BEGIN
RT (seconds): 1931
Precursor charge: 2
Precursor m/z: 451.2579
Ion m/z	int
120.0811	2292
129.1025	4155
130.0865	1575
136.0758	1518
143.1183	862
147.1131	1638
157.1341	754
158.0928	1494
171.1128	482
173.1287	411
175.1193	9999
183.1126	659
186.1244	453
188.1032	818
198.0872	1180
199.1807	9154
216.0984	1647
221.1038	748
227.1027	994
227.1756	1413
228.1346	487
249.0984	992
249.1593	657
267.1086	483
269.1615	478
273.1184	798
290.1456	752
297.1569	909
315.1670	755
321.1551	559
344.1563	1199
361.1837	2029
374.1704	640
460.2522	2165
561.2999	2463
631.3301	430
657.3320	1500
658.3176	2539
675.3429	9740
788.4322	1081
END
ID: LINTVADR
Est. probability: 99%
Mods: none
Formula: C38H68N12O13
Mass error: -1.8 ppm
Bonds covered: 7 of 7
Source protein: Alpha-1,4 glucan phosphorylase (glgP, Q73JK7)
Protein's organism: Treponema denticola
Measured neutral mass: 900.501 Da
Peaks accounted for:
143.1183 VA-CO internal
158.0928 y1-NH3
171.1128 VA internal
175.1193 y1
188.1032 NT-CO internal
198.0872 NT-H2O internal
199.1807 a2
216.0984 NT internal
227.1756 b2
228.1346 IN internal
273.1184 y2-NH3
290.1456 y2
297.1569 NTV-H2O internal
315.1670 NTV internal
344.1563 y3-NH3
361.1837 y3
460.2522 y4
561.2999 y5
657.3320 y6-H2O
658.3176 y6-NH3
675.3429 y6
788.4322 y7

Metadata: Biological source: Treponema denticola ATCC 35405. Sample conditions: strain: ATCC 35405. Peptides were produced with trypsin as the protease. Acquired on Q Exactive with HCD.